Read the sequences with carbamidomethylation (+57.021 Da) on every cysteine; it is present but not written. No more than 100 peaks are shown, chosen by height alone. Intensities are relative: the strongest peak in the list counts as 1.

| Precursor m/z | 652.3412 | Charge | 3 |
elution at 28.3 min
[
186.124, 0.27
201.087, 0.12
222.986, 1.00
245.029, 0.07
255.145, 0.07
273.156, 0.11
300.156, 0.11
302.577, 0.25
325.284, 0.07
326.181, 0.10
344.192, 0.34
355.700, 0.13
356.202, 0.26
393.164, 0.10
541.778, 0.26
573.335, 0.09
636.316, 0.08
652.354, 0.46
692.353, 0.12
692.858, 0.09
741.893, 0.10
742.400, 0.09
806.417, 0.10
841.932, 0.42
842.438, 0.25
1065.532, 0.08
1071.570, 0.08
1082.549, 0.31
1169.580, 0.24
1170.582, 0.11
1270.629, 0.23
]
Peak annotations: 186.124 is internal-GK, 201.087 is internal-AE, 255.145 is b3-H2O, 273.156 is b3, 300.156 is internal-AEV, 326.181 is b4-H2O, 344.192 is b4, 541.778 is y9++, 741.893 is y13++, 742.400 is y13++ isotope, 806.417 is y14++, 841.932 is y15++, 842.438 is y15++ isotope, 1065.532 is y9-NH3, 1082.549 is y9, 1169.580 is y10, 1170.582 is y10 isotope, 1270.629 is y11
Call: SGKAEVLTSPHRPYGNNK - 0.90
Molecular formula: C84H135N27O27; Monoisotopic mass: 1954.0021 Da; Mass error: -0.2 ppm; Bond coverage: 6 of 17; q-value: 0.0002; Protein match: protein-serine/threonine phosphatase (KK1_023400, A0A151T1R6); Organism: Cajanus cajan; Neutral mass: 1954.002 Da

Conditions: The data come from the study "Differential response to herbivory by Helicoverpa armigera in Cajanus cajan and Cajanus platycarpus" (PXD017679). The specimen is from Cajanus cajan. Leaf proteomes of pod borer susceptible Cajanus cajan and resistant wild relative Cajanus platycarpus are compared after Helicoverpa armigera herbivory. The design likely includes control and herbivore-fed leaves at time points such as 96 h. Proteolytic enzyme: trypsin. Run on Q Exactive HF.